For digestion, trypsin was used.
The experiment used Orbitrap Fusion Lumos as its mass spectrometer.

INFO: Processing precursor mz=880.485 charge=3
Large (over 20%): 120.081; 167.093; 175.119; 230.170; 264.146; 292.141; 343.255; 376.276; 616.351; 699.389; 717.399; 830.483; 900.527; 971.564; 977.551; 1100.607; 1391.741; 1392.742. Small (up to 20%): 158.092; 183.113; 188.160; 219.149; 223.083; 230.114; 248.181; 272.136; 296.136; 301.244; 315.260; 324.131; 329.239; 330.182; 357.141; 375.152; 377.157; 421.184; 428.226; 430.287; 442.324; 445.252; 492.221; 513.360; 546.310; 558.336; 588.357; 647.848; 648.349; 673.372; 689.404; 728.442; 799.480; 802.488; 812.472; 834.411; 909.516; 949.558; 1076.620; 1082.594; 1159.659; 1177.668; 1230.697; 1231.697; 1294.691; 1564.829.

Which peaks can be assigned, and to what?
175.119 y1 +R; 445.252 y4 +GVN; 558.336 y5 +I; 728.442 y7 +GI; 799.480 y8 +A; 900.527 y9 +T; 971.564 y10 +A; 1100.607 y11 +E; 1294.691 y12 +H[+57.0215]; 647.848 y12²⁺; 1391.741 y13 +P; 343.255 b1 +[+229.1629]-I; 430.287 b2 +S; 616.351 b4 +GE; 717.399 b5 +T; 830.483 b6 +I; 977.551 b7 +F; 1076.620 b8 +V; 1177.668 b9 +T; 158.092 y1-NH3; 272.136 y2-NH3; 428.226 y4-NH3; 1082.594 y11-H2O; 699.389 b5-H2O; 812.472 b6-H2O; 1159.659 b9-H2O; 1230.697 b10-H2O; 315.260 a1; 588.357 a4; 689.404 a5; 802.488 a6; 949.558 a7; 230.114 internal TAG; 264.146 internal PH[+57.0215]-CO; 292.141 internal PH[+57.0215]; 296.136 internal H[+57.0215]E-CO; 324.131 internal H[+57.0215]E; 375.152 internal SGET; 421.184 internal PH[+57.0215]E; 492.221 internal APH[+57.0215]E; 120.081 imm(F); 230.170 cleaved tag; 648.349 y12²⁺+i; 1231.697 b10-H2O+i; 1392.742 y13+i

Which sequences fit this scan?
[+229.1629]-ISGETIFVTAPH[+57.0215]EATAGIIGVNR
Reliability: highly likely, 90%

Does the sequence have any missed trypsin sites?
No missed sites.

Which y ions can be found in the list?
y1, y4, y5, y7, y8, y9, y10, y11, y12 and y13.

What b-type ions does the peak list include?
b1, b2, b4, b5, b6, b7, b8 and b9.

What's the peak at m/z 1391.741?
The m/z 1391.741 peak is y13, meaning the last 13 residues (PHEATAGIIGVNR), charge 1+.